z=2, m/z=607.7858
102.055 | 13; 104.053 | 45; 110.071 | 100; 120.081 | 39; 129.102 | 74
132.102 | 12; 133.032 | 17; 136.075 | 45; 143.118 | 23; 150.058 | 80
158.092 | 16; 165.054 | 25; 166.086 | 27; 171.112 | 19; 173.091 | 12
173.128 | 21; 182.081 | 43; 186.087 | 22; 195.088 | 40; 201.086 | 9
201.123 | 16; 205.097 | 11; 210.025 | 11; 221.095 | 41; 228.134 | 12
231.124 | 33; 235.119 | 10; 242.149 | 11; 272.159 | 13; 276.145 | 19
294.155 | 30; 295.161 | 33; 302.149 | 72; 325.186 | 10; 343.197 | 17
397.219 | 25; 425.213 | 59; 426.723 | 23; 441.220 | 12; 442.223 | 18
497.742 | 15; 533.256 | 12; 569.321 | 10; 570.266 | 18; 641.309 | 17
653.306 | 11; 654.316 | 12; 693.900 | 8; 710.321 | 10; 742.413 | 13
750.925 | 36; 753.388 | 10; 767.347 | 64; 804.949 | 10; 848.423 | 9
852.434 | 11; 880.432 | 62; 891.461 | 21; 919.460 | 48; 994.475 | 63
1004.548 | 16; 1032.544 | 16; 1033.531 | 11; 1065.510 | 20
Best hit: SSLHPMGGLNAM
Chance of being right: 0.99
Modified residues: none
Monoisotopic mass: 1213.5584 Da
Explained intensity: 39%
Backbone bonds with an ion: 7 of 11
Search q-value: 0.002
Protein: CUGBP Elav-like family member 1 (CELF1, Q92879)
Location: 248-259
Ion assignments: 150.06 is y1, 221.10 is y2, 425.21 is b4, 653.31 is b6, 710.32 is b7, 767.35 is b8, 880.43 is b9, 994.48 is b10, 497.74 is b10++, 1065.51 is b11, 533.26 is b11++, 397.22 is a4, 852.43 is a9, 228.13 is int. GGL, 570.27 is int. PMGGLN, 104.05 is imm. M, 110.07 is imm. H

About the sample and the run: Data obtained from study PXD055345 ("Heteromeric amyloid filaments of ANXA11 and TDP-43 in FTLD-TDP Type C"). Organism: Homo sapiens. Sarkosyl-insoluble filaments were extracted from cortex of individuals with FTLD-TDP Type C and analysed by chymotryptic peptide mass spectrometry. The aim was to identify the proteins that make up the filaments, including ANXA11 together with TDP-43. Runs are STAGE-tip peptide fractions from two individuals. Sample details: material: prefrontal cortex, sarkosyl-insoluble filament extract; clinical group: FTLD-TDP type C; extract: sarkosyl-insoluble, chymotrypsin digest; fraction: 4. The proteins underwent chymotrypsin digestion. Mass spectrometer Q Exactive Plus, fragmentation HCD.